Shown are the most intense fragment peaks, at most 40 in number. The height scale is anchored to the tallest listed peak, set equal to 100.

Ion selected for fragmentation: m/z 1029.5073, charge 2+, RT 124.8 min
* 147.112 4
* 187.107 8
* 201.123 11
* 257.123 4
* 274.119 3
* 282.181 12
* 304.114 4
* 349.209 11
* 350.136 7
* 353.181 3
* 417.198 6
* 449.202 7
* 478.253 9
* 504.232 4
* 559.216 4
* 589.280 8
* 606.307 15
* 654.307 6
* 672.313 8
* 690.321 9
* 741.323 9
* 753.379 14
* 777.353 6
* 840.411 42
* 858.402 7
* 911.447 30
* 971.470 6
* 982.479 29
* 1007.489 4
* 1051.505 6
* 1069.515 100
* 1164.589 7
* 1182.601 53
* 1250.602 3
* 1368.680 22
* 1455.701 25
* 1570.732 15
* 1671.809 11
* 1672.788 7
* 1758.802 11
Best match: VSLSTDSWISAASFQETTK
Assignment confidence: very high
Calculated mass: 2056.9953 Da; Mass error: +2.3 ppm; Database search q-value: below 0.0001
Ion assignments:
m/z 147.112: y1+
m/z 187.107: b2+
m/z 201.123: internal SL
m/z 274.119: internal SW
m/z 282.181: b3-H2O+
m/z 304.114: internal STD
m/z 349.209: y3+
m/z 417.198: internal LSTD
m/z 478.253: y4+
m/z 589.280: y5-NH3+
m/z 606.307: y5+
m/z 672.313: b7-H2O+
m/z 690.321: b7+
m/z 753.379: y6+
m/z 777.353: y14-NH3++
m/z 840.411: y7+
m/z 858.402: b8-H2O+
m/z 911.447: y8+
m/z 971.470: b9-H2O+
m/z 982.479: y9+
m/z 1051.505: y10-H2O+
m/z 1069.515: y10+
m/z 1164.589: y11-H2O+
m/z 1182.601: y11+
m/z 1368.680: y12+
m/z 1455.701: y13+
m/z 1570.732: y14+
m/z 1671.809: y15+
m/z 1758.802: y16+

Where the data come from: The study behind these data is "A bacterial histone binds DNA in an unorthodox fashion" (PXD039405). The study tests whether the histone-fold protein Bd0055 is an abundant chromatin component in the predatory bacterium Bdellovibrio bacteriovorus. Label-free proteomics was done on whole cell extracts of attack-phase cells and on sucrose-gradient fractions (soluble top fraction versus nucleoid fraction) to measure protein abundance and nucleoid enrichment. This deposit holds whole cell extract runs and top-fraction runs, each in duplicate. The sample: organism: Bdellovibrio bacteriovorus; material: cells; extract: whole cell extract; method: Q Exactive, HCD, 120 min gradient. The protein sample was treated with trypsin for digestion. Fragmentation by HCD.